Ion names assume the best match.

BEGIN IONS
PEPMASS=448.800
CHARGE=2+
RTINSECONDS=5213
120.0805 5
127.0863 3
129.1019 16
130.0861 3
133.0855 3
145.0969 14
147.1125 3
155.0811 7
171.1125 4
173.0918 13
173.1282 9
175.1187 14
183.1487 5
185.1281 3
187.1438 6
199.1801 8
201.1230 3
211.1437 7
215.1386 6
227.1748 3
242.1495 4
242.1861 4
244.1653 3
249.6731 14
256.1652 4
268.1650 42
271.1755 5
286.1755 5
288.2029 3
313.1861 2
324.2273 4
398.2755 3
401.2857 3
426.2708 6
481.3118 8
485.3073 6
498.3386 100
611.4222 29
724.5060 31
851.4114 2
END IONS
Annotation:
mz,ion
145.10,a2
155.08,b2-H2O
173.09,b2
175.12,y1
183.15,int(LP-CO)
187.14,int(TL-CO)
199.18,int(LL-CO)
211.14,int(LP)
215.14,int(TL)
227.17,int(LL)
249.67,y4++
268.17,b3-H2O
271.18,y2-NH3
286.18,b3
288.20,y2
324.23,int(LLP)
401.29,y3
481.31,y4-NH3
498.34,y4
611.42,y5
724.51,y6
Likeliest peptide: ATLLPILR (0.99)
Molecular formula: C42H77N11O10 | Calculated monoisotopic mass: 895.5855 Da | Matched intensity: 79% | Bonds covered: 6 of 7 | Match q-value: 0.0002 | Precursor neutral mass: 895.585 Da

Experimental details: The origin of the sample is Marchantia polymorpha. Proteins were cut into peptides with trypsin. MS/MS on Orbitrap Exploris 480, fragmentation by HCD.